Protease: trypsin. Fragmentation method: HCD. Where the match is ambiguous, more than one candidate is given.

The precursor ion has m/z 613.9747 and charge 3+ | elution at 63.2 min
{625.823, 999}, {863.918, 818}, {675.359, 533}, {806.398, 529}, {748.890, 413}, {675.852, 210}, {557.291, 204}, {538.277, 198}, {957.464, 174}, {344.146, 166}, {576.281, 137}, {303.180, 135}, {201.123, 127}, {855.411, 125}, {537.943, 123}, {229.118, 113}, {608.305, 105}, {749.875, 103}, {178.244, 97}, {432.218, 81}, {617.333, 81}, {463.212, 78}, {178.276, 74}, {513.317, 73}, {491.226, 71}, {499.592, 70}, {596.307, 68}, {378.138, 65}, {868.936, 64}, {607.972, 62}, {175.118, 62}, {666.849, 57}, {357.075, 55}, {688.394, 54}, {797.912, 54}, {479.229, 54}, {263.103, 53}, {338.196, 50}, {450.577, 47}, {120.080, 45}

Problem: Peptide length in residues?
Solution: Its length is 15 residues.

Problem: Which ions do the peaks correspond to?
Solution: 175.118 -> y1 | 303.180 -> y2 | 432.218 -> y3 | 957.464 -> y8 | 557.291 -> y9^2+ | 625.823 -> y10^2+ | 675.359 -> y11^2+ | 748.890 -> y12^2+ | 499.592 -> y12^3+ | 806.398 -> y13^2+ | 863.918 -> y14^2+ | 576.281 -> y14^3+ | 229.118 -> b2 | 344.146 -> b3 | 666.849 -> y11-NH3^2+ | 855.411 -> y14-NH3^2+ | 201.123 -> a2 | 607.972 -> precursor-H2O^3+ | 608.305 -> precursor-NH3^3+ | 263.103 -> DF internal | 120.080 -> immonium F

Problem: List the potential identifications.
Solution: {"IDDFVHRPSNNLEQR": "confident, 99%"}